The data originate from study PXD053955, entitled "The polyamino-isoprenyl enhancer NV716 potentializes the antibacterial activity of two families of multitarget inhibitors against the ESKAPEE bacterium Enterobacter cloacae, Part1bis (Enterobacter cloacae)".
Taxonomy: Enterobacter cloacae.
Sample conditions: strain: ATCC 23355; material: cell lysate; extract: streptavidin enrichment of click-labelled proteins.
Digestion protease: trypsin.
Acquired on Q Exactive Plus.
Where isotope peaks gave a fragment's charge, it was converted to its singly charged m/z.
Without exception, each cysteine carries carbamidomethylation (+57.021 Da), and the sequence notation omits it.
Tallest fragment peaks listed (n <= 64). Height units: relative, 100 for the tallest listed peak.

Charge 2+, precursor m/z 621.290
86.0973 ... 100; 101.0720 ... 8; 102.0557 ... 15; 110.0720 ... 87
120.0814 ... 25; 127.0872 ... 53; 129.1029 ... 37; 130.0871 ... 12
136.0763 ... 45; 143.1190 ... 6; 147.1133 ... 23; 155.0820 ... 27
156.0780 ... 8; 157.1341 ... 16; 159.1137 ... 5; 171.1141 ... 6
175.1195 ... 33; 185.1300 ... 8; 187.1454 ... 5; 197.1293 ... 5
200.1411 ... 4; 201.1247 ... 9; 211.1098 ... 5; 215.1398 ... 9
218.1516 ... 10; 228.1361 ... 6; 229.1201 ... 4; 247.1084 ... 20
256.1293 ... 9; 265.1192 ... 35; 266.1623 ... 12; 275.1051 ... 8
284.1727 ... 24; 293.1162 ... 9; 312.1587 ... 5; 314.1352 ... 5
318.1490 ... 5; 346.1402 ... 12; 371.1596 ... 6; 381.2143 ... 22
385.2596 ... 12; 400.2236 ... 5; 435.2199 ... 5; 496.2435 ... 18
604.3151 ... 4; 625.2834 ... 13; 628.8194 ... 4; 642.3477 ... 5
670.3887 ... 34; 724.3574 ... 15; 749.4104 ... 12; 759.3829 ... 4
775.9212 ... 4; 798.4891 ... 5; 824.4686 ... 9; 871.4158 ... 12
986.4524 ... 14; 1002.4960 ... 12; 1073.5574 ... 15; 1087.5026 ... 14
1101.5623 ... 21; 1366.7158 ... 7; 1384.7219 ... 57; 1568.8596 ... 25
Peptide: GPTDFVEN(deam)YAK - confident, 99%
Mods: deamidation on N8 | Calculated mass: 1240.5612 Da | Cleavages seen: 9 of 10 | Residues whose order the peaks leave open: G1-P2
Annotation:
86.0973 ... 100 ?; 101.0720 ... 8 ?; 102.0557 ... 15 imm. E; 110.0720 ... 87 ?
120.0814 ... 25 imm. F; 127.0872 ... 53 a2; 129.1029 ... 37 y1-H2O; 130.0871 ... 12 y1-NH3
136.0763 ... 45 imm. Y; 143.1190 ... 6 ?; 147.1133 ... 23 y1; 155.0820 ... 27 b2
156.0780 ... 8 ?; 157.1341 ... 16 ?; 159.1137 ... 5 ?; 171.1141 ... 6 ?
175.1195 ... 33 ?; 185.1300 ... 8 ?; 187.1454 ... 5 ?; 197.1293 ... 5 ?
200.1411 ... 4 y2-H2O; 201.1247 ... 9 y2-NH3; 211.1098 ... 5 ?; 215.1398 ... 9 ?
218.1516 ... 10 y2; 228.1361 ... 6 a3; 229.1201 ... 4 ?; 247.1084 ... 20 ?
256.1293 ... 9 b3; 265.1192 ... 35 ?; 266.1623 ... 12 ?; 275.1051 ... 8 ?
284.1727 ... 24 ?; 293.1162 ... 9 ?; 312.1587 ... 5 ?; 314.1352 ... 5 int PTD
318.1490 ... 5 ?; 346.1402 ... 12 ?; 371.1596 ... 6 b4; 381.2143 ... 22 y3
385.2596 ... 12 ?; 400.2236 ... 5 ?; 435.2199 ... 5 ?; 496.2435 ... 18 y4
604.3151 ... 4 ?; 625.2834 ... 13 y5; 628.8194 ... 4 ?; 642.3477 ... 5 ?
670.3887 ... 34 ?; 724.3574 ... 15 y6; 749.4104 ... 12 ?; 759.3829 ... 4 ?
775.9212 ... 4 ?; 798.4891 ... 5 ?; 824.4686 ... 9 ?; 871.4158 ... 12 y7
986.4524 ... 14 y8; 1002.4960 ... 12 ?; 1073.5574 ... 15 ?; 1087.5026 ... 14 y9
1101.5623 ... 21 ?; 1366.7158 ... 7 ?; 1384.7219 ... 57 ?; 1568.8596 ... 25 ?